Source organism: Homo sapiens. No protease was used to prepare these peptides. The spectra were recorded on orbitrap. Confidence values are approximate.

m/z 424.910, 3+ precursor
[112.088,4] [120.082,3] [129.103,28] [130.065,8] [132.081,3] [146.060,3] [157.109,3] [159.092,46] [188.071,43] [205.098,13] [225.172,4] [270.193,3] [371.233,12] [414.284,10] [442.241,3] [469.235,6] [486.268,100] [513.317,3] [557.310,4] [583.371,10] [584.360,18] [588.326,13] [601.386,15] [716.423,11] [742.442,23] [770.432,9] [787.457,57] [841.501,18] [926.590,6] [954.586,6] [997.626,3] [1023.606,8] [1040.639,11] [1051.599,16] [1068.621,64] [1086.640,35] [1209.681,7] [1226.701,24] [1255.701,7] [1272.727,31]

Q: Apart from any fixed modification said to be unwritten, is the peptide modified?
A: No, nothing to report.

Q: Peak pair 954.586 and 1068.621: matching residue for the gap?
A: The difference is 114.035, which corresponds to asparagine (N), residue mass 114.043.

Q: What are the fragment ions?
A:
205.098,y1
588.326,y4
716.423,y5
787.457,y6
270.193,b2
486.268,b4
557.310,b5
841.501,b7
954.586,b8
1068.621,b9
770.432,y6-NH3
1051.599,b9-NH3
926.590,a8
1040.639,a9
1272.727,parent
112.088,imm(R-NH3)
159.092,imm(W)

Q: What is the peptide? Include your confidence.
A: RLTDAKRINW
Assignment confidence: 0.99

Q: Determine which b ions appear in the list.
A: b2, b4, b5, b7, b8 and b9.

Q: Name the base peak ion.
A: mz=486.268; ion=b4; description=the first 4 residues (RLTD), charge 1+

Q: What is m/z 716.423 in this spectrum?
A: m/z 716.423: y5, the last 5 residues (KRINW), charge 1+.

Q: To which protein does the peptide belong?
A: Ornithine decarboxylase antizyme 1 (OAZ1, P54368), residues 121 to 130.